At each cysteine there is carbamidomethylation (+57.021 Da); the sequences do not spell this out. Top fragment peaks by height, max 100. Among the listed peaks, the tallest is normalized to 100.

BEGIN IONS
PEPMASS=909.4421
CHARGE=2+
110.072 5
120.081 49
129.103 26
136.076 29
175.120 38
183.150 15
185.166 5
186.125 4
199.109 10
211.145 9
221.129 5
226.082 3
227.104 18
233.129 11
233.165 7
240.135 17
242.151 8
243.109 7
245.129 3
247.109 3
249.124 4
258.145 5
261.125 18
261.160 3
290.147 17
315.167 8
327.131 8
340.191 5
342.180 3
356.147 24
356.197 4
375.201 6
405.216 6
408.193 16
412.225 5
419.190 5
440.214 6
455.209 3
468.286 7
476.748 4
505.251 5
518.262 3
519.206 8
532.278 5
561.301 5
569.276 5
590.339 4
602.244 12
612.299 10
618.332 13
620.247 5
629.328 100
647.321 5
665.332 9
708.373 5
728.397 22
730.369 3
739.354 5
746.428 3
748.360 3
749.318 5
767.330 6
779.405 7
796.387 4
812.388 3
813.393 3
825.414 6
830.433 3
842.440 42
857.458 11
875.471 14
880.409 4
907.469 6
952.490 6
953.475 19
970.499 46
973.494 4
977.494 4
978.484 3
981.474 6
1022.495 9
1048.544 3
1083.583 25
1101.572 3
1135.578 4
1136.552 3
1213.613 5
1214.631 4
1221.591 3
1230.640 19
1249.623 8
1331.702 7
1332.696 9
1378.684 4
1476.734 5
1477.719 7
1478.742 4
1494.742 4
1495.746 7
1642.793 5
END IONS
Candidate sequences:
1) (pyro)-QTNLENLDQAFSVAER [0.99]
Mass error: +5.8 ppm
Share of listed intensity explained: 16%
Backbone bonds with an ion: 11 of 15
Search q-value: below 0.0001
Neutral mass: 1816.870 Da
Annotated peaks: 120.081 is imm F | 175.120 is y1 | 327.131 is b3 | 375.201 is y3 | 440.214 is b4 | 561.301 is y5 | 708.373 is y6 | 779.405 is y7 | 796.387 is b7 | 907.469 is y8 | 1022.495 is y9 | 1135.578 is y10 | 1249.623 is y11

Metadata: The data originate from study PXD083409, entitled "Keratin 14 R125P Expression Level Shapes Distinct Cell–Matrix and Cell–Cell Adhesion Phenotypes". Sample species: Homo sapiens. The sample: material: integrin adhesion complexes from keratinocytes; time: 72 h culture; extract: DTBP-crosslinked integrin adhesion complex isolation, in-gel trypsin digestion. Enzyme: trypsin. Spectra were acquired on Q Exactive HF.